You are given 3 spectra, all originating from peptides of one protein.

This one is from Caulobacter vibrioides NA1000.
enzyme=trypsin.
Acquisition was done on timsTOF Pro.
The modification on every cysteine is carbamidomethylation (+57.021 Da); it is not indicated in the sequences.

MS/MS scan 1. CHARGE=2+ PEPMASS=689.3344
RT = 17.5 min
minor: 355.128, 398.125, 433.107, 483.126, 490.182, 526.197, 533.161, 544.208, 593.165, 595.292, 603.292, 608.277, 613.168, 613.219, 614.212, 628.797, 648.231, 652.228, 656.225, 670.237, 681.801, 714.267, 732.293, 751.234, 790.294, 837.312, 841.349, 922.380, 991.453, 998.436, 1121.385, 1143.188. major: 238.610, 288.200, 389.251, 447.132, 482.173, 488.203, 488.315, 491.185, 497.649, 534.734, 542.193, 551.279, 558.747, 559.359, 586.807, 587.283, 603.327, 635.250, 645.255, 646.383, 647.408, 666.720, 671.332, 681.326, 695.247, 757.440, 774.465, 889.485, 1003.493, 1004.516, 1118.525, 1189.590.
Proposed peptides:
* STADDNQSAVTIR 99%
Assigned peaks:
ion	m/z
y_2	288.200
y_3	389.251
y_4	488.315
b_5	490.182
y_5	559.359
y_11 2+	595.292
y_6	646.383
b_7-H2O	714.267
b_7	732.293
y_10	1118.525
y_11	1189.590

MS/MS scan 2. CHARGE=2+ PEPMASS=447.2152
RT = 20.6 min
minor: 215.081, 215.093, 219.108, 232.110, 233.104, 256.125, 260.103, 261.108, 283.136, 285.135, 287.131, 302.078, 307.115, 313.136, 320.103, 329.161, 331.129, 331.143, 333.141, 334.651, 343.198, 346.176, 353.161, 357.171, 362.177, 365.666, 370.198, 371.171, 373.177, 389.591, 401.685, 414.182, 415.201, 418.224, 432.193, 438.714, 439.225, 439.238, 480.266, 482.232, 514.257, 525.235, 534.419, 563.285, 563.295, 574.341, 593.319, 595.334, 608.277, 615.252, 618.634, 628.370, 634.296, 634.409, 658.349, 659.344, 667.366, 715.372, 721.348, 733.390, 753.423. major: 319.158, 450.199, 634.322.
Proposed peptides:
* CVAIMDGK 99%
Assigned peaks:
ion	m/z
a_2	232.110
b_2	260.103
b_3-H2O	313.136
y_3	319.158
b_3	331.143
y_4-H2O	432.193
y_4	450.199
y_5	563.285
y_6	634.322
y_7-H2O	715.372
y_7	733.390

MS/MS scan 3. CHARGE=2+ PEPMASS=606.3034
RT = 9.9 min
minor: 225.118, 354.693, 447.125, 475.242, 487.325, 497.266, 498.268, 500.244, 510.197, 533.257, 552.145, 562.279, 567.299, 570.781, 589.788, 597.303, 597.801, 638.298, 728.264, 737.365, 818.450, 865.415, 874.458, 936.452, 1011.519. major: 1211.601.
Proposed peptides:
* AEHGDKVGAAEK 99%
Assigned peaks:
ion	m/z
y_5	475.242
y_10-H2O 2+	497.266
b_5	510.197
b_11 2+	533.257
y_11-NH3 2+	562.279
y_11 2+	570.781
precursor-H2O 2+	597.303
precursor-NH3 2+	597.801
b_6	638.298
b_7	737.365
b_9	865.415
y_9	874.458
b_10	936.452
y_10	1011.519
precursor	1211.601

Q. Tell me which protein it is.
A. Chaperone protein DnaK (dnaK, P20442).

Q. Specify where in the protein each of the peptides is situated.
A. CVAIMDGK (15-22), STADDNQSAVTIR (422-434), AEHGDKVGAAEK (546-557).

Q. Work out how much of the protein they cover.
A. A total of 33 of 631 residues (5%).